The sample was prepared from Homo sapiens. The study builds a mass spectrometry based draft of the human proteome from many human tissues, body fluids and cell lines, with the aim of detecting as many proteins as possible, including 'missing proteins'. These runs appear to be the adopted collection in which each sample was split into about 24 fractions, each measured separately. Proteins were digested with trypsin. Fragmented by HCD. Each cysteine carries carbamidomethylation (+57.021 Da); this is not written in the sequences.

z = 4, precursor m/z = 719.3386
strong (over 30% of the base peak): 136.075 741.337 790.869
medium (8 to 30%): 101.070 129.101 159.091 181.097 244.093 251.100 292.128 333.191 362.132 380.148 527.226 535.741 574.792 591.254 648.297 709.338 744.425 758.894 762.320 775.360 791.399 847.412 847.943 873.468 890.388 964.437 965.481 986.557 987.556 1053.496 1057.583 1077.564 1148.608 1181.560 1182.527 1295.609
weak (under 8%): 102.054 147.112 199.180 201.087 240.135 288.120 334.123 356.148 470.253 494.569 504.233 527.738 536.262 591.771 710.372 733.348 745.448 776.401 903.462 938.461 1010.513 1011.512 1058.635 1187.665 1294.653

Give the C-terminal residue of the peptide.
Residue: lysine (K).

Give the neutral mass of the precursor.
It comes to 2873.325 Da, via (m/z − 1.00728) × 4.

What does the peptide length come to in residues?
23 amino acid residues.

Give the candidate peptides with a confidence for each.
YQKPEEYDQLVWM[Oxidation]AIGHQGDHWK, probability 0.99

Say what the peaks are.
101.070  imm Q
102.054  imm E
129.101  y1-H2O
136.075  imm Y
147.112  y1
159.091  imm W
244.093  DQ internal
292.128  b2
333.191  y2
334.123  WM[Oxidation] internal
470.253  y3
494.569  y12+++
527.226  b8++
574.792  y10++
591.254  b9++
648.297  y11++
709.338  y12-CH4SO++
741.337  y12++
775.360  b6
790.869  y13++
847.412  y14++
890.388  y7-NH3
964.437  y8
1295.609  y11

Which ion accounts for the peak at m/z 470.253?
The ion y3 gives the peak at m/z 470.253; it corresponds to the last 3 residues (HWK), charge 1+.